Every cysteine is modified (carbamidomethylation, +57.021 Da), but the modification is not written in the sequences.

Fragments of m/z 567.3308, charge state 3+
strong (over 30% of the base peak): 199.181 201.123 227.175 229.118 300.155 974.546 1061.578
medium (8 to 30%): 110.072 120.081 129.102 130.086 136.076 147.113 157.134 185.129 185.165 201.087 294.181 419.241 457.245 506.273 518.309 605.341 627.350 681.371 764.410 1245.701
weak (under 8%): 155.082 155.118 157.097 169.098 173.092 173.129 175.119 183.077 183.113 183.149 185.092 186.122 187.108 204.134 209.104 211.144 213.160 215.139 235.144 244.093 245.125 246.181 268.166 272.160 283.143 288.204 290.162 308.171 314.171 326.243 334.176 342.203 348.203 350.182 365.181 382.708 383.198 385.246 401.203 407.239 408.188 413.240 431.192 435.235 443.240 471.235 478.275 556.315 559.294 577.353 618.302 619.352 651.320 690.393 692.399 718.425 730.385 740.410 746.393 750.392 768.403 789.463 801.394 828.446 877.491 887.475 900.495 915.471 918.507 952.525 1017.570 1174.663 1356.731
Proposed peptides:
1. IIVEAISPIHAVYFK 99%
Mods: none
Share of listed intensity explained: 82%
Cleavages seen: 13 of 14
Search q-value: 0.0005
Protein's organism: Spodoptera frugiperda
Precursor neutral mass: 1698.971 Da
Order not fixed by the main ion series: none
Peaks accounted for:
| m/z | ion |
|---|---|
| 199.181 | a2 |
| 229.118 | internal-VE |
| 1061.578 | y9 |
| 974.546 | y8 |
| 227.175 | b2 |
| 300.155 | internal-VEA |
| 201.123 | internal-IS |
| 764.410 | y6 |
| 120.081 | F immonium |
| 147.113 | y1 |
| 129.102 | y1-H2O |
| 201.087 | internal-EA |
| 157.134 | internal-AI-CO |
| 294.181 | y2 |
| 136.076 | Y immonium |
| 627.350 | y5 |
| 130.086 | y1-NH3 |
| 518.309 | internal-PIHAV |
| 110.072 | H immonium |
| 185.165 | internal-IV-CO |
| 419.241 | internal-PIHA |
| 457.245 | y3 |
| 681.371 | internal-PIHAVY |
| 1245.701 | y11 |
| 185.129 | internal-AI |
| 877.491 | y7 |
| 556.315 | y4 |
| 382.708 | y6 2+ |
| 183.149 | internal-PI-CO |
| 173.092 | internal-EA-CO |
| 213.160 | internal-IV |
| 308.171 | internal-HAV |
| 209.104 | internal-HA |
| 183.077 | internal-EA-H2O |
| 1174.663 | y10 |
| 314.171 | internal-EAI |
| 272.160 | internal-AIS |
| 173.129 | internal-IS-CO |
| 471.235 | internal-HAVY |
| 348.203 | internal-PIH |
| 435.235 | internal-SPIH |
| 413.240 | internal-IVEA |
| 342.203 | internal-IVE |
| 183.113 | internal-IS-H2O |
| 185.092 | internal-SP |
| 1356.731 | y12-H2O |
| 334.176 | internal-AVY |
| 211.144 | internal-PI |
| 326.243 | b3 |
| 157.097 | internal-SP-CO |
| 401.203 | internal-EAIS |

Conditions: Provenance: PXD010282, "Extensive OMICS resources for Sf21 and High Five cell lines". Species listed for the study: Spodoptera frugiperda and Trichoplusia ni. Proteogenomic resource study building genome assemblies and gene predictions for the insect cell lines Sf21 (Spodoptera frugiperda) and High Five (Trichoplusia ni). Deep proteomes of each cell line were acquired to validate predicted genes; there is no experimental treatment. Sample conditions: strain: Sf21; material: cells; extract: tryptic peptides, high pH reversed-phase prefractionated; method: MaxQuant Andromeda peak list, HCD FTMS. The protease here was trypsin. Peaks come from MaxQuant's processed lists, in which most multiply charged fragments are given as 1+.